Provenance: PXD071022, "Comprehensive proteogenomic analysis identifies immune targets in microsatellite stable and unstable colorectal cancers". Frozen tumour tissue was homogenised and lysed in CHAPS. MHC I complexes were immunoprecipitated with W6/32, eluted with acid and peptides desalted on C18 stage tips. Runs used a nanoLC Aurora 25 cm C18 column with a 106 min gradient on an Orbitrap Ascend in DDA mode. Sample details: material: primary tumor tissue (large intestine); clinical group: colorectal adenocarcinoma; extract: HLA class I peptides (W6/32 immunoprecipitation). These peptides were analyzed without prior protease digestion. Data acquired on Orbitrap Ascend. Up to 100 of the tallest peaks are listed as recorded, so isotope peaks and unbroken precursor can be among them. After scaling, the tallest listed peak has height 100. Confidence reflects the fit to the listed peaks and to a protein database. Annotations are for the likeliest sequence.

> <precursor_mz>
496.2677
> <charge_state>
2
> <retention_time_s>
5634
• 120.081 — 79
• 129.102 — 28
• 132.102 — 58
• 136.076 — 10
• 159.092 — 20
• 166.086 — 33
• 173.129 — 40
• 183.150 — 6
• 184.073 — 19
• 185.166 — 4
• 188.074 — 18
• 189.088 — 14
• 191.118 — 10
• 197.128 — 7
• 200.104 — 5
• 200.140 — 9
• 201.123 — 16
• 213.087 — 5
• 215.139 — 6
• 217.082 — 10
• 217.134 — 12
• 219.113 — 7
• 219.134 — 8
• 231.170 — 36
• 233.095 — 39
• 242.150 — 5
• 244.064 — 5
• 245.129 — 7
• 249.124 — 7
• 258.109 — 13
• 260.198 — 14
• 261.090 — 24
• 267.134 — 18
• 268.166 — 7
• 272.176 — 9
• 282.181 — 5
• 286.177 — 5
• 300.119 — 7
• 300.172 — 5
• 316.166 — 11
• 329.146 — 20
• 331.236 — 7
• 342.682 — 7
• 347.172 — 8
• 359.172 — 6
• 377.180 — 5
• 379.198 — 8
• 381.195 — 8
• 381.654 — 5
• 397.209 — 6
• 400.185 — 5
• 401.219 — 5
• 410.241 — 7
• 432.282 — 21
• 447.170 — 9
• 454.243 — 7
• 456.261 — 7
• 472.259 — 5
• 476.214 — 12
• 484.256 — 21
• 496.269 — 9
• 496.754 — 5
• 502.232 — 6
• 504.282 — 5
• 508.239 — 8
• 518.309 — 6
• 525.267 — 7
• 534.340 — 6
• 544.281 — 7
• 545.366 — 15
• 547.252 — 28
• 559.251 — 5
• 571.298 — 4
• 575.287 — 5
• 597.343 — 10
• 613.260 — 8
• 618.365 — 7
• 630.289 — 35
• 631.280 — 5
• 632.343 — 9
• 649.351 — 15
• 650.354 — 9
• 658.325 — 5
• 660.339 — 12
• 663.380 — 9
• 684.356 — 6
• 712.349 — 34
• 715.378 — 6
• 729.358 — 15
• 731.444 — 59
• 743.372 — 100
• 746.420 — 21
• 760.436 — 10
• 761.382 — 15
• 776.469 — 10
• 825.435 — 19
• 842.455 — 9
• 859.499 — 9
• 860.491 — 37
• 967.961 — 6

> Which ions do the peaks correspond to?
132.102 -> y1 +L | 260.198 -> y2 +K | 331.236 -> y3 +A | 432.282 -> y4 +T | 545.366 -> y5 +I | 731.444 -> y6 +W | 860.491 -> y7 +E | 261.090 -> b2 +ME | 447.170 -> b3 +W | 233.095 -> a2 | 496.269 -> precursor++ | 268.166 -> internal ITA-H2O | 286.177 -> internal ITA | 401.219 -> internal WIT | 472.259 -> internal WITA | 159.092 -> imm W

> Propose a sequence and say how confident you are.
MEWITAKL
P(correct): 99%

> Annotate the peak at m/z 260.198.
m/z 260.198 is assigned as y2, that is, the last 2 residues (KL), charge 1+.